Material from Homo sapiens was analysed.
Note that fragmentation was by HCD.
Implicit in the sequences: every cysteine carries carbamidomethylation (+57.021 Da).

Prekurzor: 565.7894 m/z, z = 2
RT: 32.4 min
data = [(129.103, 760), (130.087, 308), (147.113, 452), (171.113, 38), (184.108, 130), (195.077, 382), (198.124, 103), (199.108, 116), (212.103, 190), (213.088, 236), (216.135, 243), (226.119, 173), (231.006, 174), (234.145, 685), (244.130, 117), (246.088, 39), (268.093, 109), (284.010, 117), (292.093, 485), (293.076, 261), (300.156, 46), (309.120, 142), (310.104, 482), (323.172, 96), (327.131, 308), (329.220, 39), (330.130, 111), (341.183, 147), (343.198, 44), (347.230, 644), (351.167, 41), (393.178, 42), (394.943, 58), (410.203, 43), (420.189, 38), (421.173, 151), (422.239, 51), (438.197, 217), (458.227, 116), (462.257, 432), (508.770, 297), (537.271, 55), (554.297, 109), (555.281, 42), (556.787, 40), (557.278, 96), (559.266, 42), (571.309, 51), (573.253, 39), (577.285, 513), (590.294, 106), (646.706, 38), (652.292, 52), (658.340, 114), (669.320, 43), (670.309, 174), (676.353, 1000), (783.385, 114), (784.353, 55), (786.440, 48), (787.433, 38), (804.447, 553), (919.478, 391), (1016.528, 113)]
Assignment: NPN(+0.98)KVDDLSK
Confidence: 99%
Elemental formula: C47H79N13O19 | Theoretical neutral mass: 1129.5615 Da | Precursor error: +2.4 ppm | Explained intensity: 79% | Source protein: Gastrokine-1 (GKN1, Q9NS71) | Residues: 124-133 | Protein's organism: Homo sapiens | Measured neutral mass: 1129.564 Da | Order not shown by the fragments: none
Ions assigned:
* 147.11 = y1
* 234.15 = y2
* 347.23 = y3
* 462.26 = y4
* 577.29 = y5
* 676.35 = y6
* 804.45 = y7
* 919.48 = y8
* 1016.53 = y9
* 508.77 = y9++
* 212.10 = b2
* 327.13 = b3
* 554.30 = b5
* 669.32 = b6
* 784.35 = b7
* 129.10 = y1-H2O
* 130.09 = y1-NH3
* 216.14 = y2-H2O
* 329.22 = y3-H2O
* 658.34 = y6-H2O
* 786.44 = y7-H2O
* 195.08 = b2-NH3
* 309.12 = b3-H2O
* 310.10 = b3-NH3
* 438.20 = b4-NH3
* 537.27 = b5-NH3
* 652.29 = b6-NH3
* 184.11 = a2
* 556.79 = precursor-H2O++
* 557.28 = precursor-NH3++
* 213.09 = PN(+0.98) internal
* 244.13 = N(+0.98)K internal
* 330.13 = VDD internal
* 341.18 = PN(+0.98)K internal
* 343.20 = N(+0.98)KV internal
* 458.23 = N(+0.98)KVD internal
* 555.28 = PN(+0.98)KVD internal
* 670.31 = PN(+0.98)KVDD internal